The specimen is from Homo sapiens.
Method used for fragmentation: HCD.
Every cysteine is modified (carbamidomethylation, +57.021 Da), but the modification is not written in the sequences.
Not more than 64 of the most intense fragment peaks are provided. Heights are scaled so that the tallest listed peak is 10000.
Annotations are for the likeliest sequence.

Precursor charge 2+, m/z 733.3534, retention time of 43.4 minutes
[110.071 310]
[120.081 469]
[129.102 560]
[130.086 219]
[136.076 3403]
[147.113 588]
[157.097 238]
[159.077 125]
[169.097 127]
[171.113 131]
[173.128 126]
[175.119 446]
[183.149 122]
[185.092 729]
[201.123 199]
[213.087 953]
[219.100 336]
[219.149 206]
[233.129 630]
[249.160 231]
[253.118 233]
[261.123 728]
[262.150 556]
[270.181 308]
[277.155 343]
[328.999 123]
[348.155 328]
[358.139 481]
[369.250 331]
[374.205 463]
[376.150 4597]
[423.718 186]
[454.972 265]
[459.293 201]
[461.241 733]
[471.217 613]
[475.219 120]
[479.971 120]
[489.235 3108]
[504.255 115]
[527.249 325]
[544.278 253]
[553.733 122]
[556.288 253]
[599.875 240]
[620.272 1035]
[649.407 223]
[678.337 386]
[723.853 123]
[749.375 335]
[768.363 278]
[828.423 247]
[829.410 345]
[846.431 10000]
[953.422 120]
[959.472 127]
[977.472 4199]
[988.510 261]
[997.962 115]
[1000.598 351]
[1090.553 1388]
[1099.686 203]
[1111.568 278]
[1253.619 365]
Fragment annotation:
175.119 y1
262.150 y2
678.337 y6
749.375 y7
846.431 y8
423.718 y8^2+
977.472 y9
1090.553 y10
1253.619 y11
213.087 b2
376.150 b3
489.235 b4
620.272 b5
828.423 y8-H2O
829.410 y8-NH3
959.472 y9-H2O
358.139 b3-H2O
471.217 b4-H2O
185.092 a2
348.155 a3
461.241 a4
159.077 int AS
169.097 int PA
173.128 int SL-CO
201.123 int SL
233.129 int PY-CO
249.160 int YL-CO
261.123 int PY
277.155 int YL
374.205 int PYL
136.076 imm. Y
Sequence: DPYLMPASSLESR
Conf.: almost certain
Theoretical neutral mass: 1464.6919 Da; Share of listed intensity explained: 82%; Cleavages seen: 8 of 12; Protein: Small ribosomal subunit protein mS39 (PTCD3, Q96EY7); Organism: Homo sapiens; Precursor neutral mass: 1464.692 Da; Stretches of unproven order: D1-P2, S8-E11